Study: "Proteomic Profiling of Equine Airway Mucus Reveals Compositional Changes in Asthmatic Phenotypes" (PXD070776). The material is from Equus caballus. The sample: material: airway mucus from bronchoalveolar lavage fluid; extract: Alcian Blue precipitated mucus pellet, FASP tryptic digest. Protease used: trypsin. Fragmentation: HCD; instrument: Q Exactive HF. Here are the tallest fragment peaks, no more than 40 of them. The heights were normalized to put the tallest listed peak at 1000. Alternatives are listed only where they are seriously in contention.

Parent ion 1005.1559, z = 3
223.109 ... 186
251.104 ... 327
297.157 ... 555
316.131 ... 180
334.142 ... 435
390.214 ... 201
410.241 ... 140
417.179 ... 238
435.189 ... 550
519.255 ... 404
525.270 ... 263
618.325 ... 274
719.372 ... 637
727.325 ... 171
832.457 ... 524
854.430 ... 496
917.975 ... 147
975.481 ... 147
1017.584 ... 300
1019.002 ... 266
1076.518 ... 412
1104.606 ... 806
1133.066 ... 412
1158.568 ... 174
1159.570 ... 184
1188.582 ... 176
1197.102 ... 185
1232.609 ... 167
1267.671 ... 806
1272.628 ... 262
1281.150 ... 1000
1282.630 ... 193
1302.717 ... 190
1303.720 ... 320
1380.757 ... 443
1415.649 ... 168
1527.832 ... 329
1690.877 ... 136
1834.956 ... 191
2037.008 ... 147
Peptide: YSTTPAQLDSDGSYFLYSK(cam)LTVETNR (very likely)
Chemical formula: C133H201N33O47
Calculated mass: 3012.4353 Da
Mass error: +3.5 ppm
Explained intensity: 82%
Observed mass: 3012.446 Da
Order not fixed by the main ion series: Y1-S2, G12-S13, T24-R26
Peak identities:
223.109 ... 186 "a2"
251.104 ... 327 "b2"
297.157 ... 555 "int PAQ"
316.131 ... 180 "?"
334.142 ... 435 "b3-H2O"
390.214 ... 201 "y3"
410.241 ... 140 "int PAQL"
417.179 ... 238 "?"
435.189 ... 550 "b4-H2O"
519.255 ... 404 "y4"
525.270 ... 263 "int PAQLD"
618.325 ... 274 "y5"
719.372 ... 637 "y6"
727.325 ... 171 "?"
832.457 ... 524 "y7"
854.430 ... 496 "?"
917.975 ... 147 "y15^2"
975.481 ... 147 "y16^2"
1017.584 ... 300 "y8"
1019.002 ... 266 "y17^2"
1076.518 ... 412 "y18^2"
1104.606 ... 806 "y9"
1133.066 ... 412 "y19^2"
1158.568 ... 174 "?"
1159.570 ... 184 "?"
1188.582 ... 176 "y20-NH3^2"
1197.102 ... 185 "y20^2"
1232.609 ... 167 "y21^2"
1267.671 ... 806 "y10"
1272.628 ... 262 "y22-NH3^2"
1281.150 ... 1000 "y22^2"
1282.630 ... 193 "?"
1302.717 ... 190 "?"
1303.720 ... 320 "?"
1380.757 ... 443 "y11"
1415.649 ... 168 "?"
1527.832 ... 329 "y12"
1690.877 ... 136 "y13"
1834.956 ... 191 "y15"
2037.008 ... 147 "y17"